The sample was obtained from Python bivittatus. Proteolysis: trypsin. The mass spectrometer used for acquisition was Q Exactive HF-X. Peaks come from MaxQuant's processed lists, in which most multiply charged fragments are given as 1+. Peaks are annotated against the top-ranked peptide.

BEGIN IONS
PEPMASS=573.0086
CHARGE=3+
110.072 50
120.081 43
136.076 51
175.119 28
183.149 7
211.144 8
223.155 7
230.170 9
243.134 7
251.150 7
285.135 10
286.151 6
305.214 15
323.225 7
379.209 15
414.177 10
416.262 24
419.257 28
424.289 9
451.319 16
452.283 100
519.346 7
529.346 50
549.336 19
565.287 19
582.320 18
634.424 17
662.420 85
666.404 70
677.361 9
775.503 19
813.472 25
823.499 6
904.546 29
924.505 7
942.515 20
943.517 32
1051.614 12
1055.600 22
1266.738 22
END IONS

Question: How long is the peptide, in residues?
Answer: 11 residues in total.

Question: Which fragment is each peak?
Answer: 110.072 = imm H, 120.081 = imm F, 175.119 = y1, 183.149 = internal PL-CO, 211.144 = internal PL, 223.155 = internal HI-CO, 243.134 = internal IE, 251.150 = internal HI, 285.135 = internal FH, 286.151 = y2-NH3, 305.214 = cleaved tag, 414.177 = internal EFH, 416.262 = y3, 424.289 = a1, 452.283 = b1, 529.346 = y4, 549.336 = b2, 634.424 = a3, 662.420 = b3, 666.404 = y5, 775.503 = b4, 813.472 = y6, 904.546 = b5, 924.505 = y7-H2O, 942.515 = y7, 1051.614 = b6, 1055.600 = y8

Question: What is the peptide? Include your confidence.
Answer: (+304.21)-FPLIEFHILQR
Estimated probability: 99%
Also possible: none in contention

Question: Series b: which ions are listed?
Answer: b1, b2, b3, b4, b5 and b6.

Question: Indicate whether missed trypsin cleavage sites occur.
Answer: The peptide contains none.